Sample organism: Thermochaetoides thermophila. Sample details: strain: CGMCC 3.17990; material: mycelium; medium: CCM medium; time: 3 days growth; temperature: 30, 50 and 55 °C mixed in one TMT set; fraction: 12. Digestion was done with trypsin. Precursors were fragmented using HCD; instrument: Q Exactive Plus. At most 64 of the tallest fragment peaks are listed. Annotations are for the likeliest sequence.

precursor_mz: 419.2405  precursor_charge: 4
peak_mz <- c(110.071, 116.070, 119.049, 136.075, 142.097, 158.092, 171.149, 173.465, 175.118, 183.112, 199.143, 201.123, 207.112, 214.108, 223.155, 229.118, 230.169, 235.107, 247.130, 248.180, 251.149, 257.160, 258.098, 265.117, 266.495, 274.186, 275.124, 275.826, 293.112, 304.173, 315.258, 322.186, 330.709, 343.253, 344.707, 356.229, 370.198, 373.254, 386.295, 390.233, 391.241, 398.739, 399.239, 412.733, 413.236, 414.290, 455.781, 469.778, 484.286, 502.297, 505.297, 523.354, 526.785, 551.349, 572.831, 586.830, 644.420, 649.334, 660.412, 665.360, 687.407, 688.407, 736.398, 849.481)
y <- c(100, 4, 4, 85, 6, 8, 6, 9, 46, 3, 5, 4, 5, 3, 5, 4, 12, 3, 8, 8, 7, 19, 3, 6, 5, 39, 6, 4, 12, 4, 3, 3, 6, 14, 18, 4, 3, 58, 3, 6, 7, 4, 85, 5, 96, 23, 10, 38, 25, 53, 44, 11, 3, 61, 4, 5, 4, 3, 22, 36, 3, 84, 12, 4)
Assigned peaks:
175.118,y1
274.186,y2
373.254,y3
502.297,y4
665.360,y5
736.398,y6
849.481,y7
343.253,b1
414.290,b2
551.349,b3
688.407,b4
344.707,b4^2
413.236,b5^2
275.826,b5^3
469.778,b6^2
505.297,b7^2
586.830,b8^2
158.092,y1-NH3
257.160,y2-NH3
356.229,y3-NH3
484.286,y4-H2O
315.258,a1
386.295,a2
523.354,a3
660.412,a4
171.149,int. VV-CO
199.143,int. VV
201.123,int. EV-CO
207.112,int. AY-CO
223.155,int. HL-CO
229.118,int. EV
235.107,int. AY
247.130,int. HH-CO
251.149,int. HL
265.117,int. YE-CO
275.124,int. HH
293.112,int. YE
322.186,int. HLA
110.071,immonium H
136.075,immonium Y
230.169,tag ion
Hits:
1. (+229.16)-IAHHHLAYEVVR [very strong]
Chemical formula: C74[13C]4H121N22[15N]O18 | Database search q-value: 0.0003 | Taxon: Chaetomium thermophilum | Measured neutral mass: 1672.933 Da